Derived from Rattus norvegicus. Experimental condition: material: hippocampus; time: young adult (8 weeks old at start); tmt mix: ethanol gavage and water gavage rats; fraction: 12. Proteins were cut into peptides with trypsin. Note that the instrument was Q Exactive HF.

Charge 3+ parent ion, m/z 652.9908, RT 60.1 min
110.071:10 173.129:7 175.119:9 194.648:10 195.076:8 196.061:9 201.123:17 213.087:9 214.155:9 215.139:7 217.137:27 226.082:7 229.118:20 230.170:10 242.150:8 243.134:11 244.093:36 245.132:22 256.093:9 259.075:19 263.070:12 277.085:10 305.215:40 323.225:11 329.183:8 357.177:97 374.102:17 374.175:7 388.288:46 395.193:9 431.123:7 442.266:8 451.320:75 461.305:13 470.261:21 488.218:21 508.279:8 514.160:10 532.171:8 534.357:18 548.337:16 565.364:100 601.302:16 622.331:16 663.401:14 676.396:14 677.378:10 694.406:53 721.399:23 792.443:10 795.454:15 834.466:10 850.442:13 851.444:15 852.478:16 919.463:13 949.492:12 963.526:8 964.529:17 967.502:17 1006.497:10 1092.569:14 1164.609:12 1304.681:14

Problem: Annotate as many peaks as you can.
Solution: [(565.364, "y2"), (357.177, "b3"), (451.320, "y1"), (694.406, "y3"), (305.215, "tag ion"), (244.093, "int(DQ)"), (217.137, "int(LM-CO)"), (245.132, "int(LM)"), (488.218, "int(DQLM)"), (470.261, "b4"), (229.118, "b2"), (259.075, "int(EM[Oxidation]-H2O)"), (201.123, "a2"), (967.502, "y6"), (548.337, "y2-NH3"), (601.302, "b5"), (852.478, "y5"), (795.454, "y4"), (676.396, "y3-H2O"), (263.070, "int(M[Oxidation]D)"), (949.492, "y6-H2O"), (243.134, "int(IE)"), (677.378, "y3-NH3"), (834.466, "y5-H2O"), (277.085, "int(EM[Oxidation])"), (214.155, "int(QL-CO)"), (442.266, "a4"), (242.150, "int(QL)"), (329.183, "a3"), (374.175, "int(MIE)"), (215.139, "int(IE-CO)")]

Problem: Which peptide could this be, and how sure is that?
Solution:
* IDQLMIEM[Oxidation]DGTENK[TMTpro] 95%
* IDQLM[Oxidation]IEMDGTENK[TMTpro] 5%

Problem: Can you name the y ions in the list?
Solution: y1, y2, y3, y4, y5 and y6.

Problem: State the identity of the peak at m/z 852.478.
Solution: m/z 852.478 is identified as y5, representing the last 5 residues (GTENK), charge 1+.